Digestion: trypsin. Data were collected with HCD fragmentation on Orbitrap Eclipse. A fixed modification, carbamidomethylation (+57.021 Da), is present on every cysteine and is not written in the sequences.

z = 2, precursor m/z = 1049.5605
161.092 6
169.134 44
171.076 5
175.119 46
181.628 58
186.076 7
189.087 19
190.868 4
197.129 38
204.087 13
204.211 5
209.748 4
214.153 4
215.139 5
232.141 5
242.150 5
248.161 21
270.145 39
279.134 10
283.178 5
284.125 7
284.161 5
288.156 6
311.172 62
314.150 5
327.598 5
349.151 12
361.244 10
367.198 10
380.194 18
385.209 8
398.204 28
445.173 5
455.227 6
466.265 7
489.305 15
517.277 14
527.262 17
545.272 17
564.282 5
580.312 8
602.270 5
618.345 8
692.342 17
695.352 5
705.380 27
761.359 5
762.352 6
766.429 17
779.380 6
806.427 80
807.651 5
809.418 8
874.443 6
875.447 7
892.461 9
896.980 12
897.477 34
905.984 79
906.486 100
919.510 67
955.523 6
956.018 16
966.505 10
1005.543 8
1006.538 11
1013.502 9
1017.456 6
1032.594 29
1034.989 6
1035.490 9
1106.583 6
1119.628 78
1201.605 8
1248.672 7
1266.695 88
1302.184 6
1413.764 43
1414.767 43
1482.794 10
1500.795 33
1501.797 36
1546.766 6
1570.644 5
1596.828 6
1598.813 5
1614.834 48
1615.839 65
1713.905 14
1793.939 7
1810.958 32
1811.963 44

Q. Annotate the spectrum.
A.
ion	m/z
y2	248.16
y3	361.24
y4	489.31
y5	618.35
y6	705.38
y7	806.43
y8	919.51
y9	1032.59
y10	1119.63
y11	1266.70
y12	1413.76
y13	1500.80
y14	1614.83
y15	1713.91
y16	1810.96
y16²⁺	905.98
y17²⁺	955.52
b2	189.09
b3	288.16
b4	385.21
y13-H2O	1482.79
y14-H2O	1596.83
y16-NH3	1793.94
y16-H2O²⁺	896.98
y16-NH3²⁺	897.48
b2-H2O	171.08
b3-H2O	270.15
b4-H2O	367.20
b5-H2O	466.27
b6-H2O	580.31
a2	161.09
VP-CO internal	169.13
VP internal	197.13
QL-CO internal	214.15
IT internal	215.14
QL internal	242.15
SVP internal	284.16
PVN internal	311.17
NSF internal	349.15
PVNS internal	398.20
PVNSF internal	545.27
PVNSFF internal	692.34
y16²⁺ iso1	906.49
y12 iso1	1414.77
y13 iso1	1501.80
y14 iso1	1615.84
y16 iso1	1811.96

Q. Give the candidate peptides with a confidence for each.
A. TSVPVNSFFSLITSEQLTK
Assignment confidence: 0.99

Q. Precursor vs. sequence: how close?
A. The expected m/z is 1049.5570, making the error +3.4 ppm.

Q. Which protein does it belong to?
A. aldehyde dehydrogenase (NAD(+)) (H671_4g11405, A0A061IA65), residues 115 to 133 (not unique: other genes encoding it, 1).

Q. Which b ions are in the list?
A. b2, b3 and b4.